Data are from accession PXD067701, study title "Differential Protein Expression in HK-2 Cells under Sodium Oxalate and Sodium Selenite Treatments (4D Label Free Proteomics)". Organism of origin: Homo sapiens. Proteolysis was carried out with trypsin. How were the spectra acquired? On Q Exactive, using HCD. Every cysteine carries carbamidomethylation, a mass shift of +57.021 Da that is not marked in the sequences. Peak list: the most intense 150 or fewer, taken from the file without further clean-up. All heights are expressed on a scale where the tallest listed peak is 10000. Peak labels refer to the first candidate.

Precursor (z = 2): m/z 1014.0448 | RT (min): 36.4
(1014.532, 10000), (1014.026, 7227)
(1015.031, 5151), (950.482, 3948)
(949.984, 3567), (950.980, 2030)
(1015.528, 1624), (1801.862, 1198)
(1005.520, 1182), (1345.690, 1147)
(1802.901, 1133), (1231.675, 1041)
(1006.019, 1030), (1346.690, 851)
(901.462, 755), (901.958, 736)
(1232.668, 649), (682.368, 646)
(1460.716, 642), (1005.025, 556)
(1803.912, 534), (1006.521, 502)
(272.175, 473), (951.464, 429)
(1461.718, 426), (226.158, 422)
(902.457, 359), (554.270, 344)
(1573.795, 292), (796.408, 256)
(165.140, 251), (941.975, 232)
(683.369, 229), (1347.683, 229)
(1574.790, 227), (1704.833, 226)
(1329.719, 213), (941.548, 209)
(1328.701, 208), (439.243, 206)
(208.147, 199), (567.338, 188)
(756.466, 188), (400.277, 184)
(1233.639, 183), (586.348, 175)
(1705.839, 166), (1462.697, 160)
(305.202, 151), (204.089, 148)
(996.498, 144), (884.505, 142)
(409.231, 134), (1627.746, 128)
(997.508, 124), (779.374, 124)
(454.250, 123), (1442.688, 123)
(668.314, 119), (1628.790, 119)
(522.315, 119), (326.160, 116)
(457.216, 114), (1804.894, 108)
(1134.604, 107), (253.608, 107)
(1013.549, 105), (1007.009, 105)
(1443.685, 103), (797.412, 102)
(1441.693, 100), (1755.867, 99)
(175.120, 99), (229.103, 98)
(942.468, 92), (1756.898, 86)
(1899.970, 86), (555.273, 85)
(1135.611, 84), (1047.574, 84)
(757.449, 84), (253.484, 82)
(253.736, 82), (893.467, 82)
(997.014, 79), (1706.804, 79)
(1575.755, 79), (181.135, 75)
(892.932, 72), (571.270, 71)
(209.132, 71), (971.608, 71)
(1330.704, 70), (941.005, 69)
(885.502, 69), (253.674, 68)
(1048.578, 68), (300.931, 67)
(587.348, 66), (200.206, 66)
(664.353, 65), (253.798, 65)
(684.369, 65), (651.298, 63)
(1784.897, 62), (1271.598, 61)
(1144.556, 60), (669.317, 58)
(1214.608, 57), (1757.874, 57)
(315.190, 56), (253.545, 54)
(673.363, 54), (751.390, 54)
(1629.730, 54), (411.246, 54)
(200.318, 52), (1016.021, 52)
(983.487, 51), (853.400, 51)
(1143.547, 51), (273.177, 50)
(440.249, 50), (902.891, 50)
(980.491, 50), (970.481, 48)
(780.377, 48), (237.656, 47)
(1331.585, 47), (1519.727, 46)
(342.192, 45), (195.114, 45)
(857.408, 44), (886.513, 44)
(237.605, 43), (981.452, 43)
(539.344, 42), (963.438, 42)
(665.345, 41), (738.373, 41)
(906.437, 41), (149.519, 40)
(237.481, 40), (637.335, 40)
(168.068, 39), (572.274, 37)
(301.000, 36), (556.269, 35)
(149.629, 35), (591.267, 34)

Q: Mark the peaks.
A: y16++ isotope at 950.482, y16++ at 949.984, y16++ 2nd isotope at 950.980, parent-NH3++ at 1005.520, y11 at 1345.690, y10 at 1231.675, parent-NH3++ isotope at 1006.019, y11 isotope at 1346.690, y15++ at 901.462, y15++ isotope at 901.958, y10 isotope at 1232.668, b6 at 682.368, y12 at 1460.716, parent-H2O++ at 1005.025, parent-NH3++ 2nd isotope at 1006.521, y2 at 272.175, y12 isotope at 1461.718, b2 at 226.158, y15++ 2nd isotope at 902.457, int. PPMID at 554.270, y13 at 1573.795, b7 at 796.408, b6 isotope at 683.369, y11 2nd isotope at 1347.683, y13 isotope at 1574.790, y14 at 1704.833, y11-NH3 at 1328.701, b2-H2O at 208.147, b5 at 567.338, y6 at 756.466, y4 at 586.348, y14 isotope at 1705.839, b3-H2O at 305.202, y7 at 884.505, b7-NH3 at 779.374, b4 at 454.250, b13 isotope at 1442.688, int. PPMIDN at 668.314, int. PMID at 457.216, y9 at 1134.604, b13 2nd isotope at 1443.685, b7 isotope at 797.412, b13 at 1441.693, b15 at 1755.867, y1 at 175.120, int. PM at 229.103, int. PPMID isotope at 555.273, y9 isotope at 1135.611, y8 at 1047.574, b8 at 893.467, y15-NH3++ at 892.932, b2-NH3 at 209.132, y7 isotope at 885.502, y8 isotope at 1048.578, y4 isotope at 587.348, b6-H2O at 664.353, b6 2nd isotope at 684.369, y15-NH3 at 1784.897, b11 at 1271.598, b10 isotope at 1144.556, int. PPMIDN isotope at 669.317, y10-NH3 at 1214.608, y11++ at 673.363, b10 at 1143.547, y2 isotope at 273.177, b9 at 980.491, b7-NH3 isotope at 780.377, int. PP at 195.114, b6-NH3 at 665.345

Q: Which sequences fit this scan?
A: KPPMIDNPSYQGIWKPR
Confidence in the match: 0.99

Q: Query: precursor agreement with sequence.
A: theoretical_mz=1014.0302; error=+14.4 ppm.

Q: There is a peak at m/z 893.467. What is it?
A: You are looking at b8 at m/z 893.467, which corresponds to the first 8 residues (KPPMIDNP), charge 1+.

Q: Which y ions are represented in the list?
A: y1, y2, y4, y6, y7, y8, y9, y10, y11, y12, y13, y14, y15 and y16.